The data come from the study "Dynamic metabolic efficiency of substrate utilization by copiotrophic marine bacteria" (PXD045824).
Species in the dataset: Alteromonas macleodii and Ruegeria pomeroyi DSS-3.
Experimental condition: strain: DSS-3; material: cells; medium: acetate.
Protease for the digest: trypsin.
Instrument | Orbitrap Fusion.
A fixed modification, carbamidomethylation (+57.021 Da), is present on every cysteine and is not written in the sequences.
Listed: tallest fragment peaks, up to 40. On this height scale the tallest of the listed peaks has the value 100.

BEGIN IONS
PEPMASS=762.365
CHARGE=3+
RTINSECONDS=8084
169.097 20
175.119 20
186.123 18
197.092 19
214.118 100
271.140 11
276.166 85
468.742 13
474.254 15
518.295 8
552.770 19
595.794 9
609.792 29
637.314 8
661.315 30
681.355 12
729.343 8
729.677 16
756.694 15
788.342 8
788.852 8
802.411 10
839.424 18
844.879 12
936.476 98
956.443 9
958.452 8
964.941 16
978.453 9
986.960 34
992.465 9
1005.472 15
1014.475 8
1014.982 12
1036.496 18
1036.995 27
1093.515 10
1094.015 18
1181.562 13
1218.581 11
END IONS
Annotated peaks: 175.119 = y1, 186.123 = a2, 197.092 = b2-NH3, 214.118 = b2, 271.140 = internal NVG, 276.166 = y2, 468.742 = y8^2+, 518.295 = y4, 661.315 = internal PGTYLE, 681.355 = y5, 729.343 = y20^3+, 729.677 = y20^3+ isotope, 756.694 = precursor-NH3^3+, 788.342 = y14^2+, 839.424 = y7, 844.879 = y15^2+, 936.476 = y8, 958.452 = y17^2+, 978.453 = y18-NH3^2+, 986.960 = y18^2+, 1036.496 = y19^2+, 1036.995 = y19^2+ isotope, 1093.515 = y20^2+, 1094.015 = y20^2+ isotope, 1181.562 = y10, 1218.581 = b12
First choice: VNVGNIIGAVENMPGTYLETR plus a calcium ion in place of two protons (+37.947 Da), site not determined
Est. probability: 0.90
Protein: Outer membrane porin (SPO3430, Q5LMY2) | Protein positions: 111-131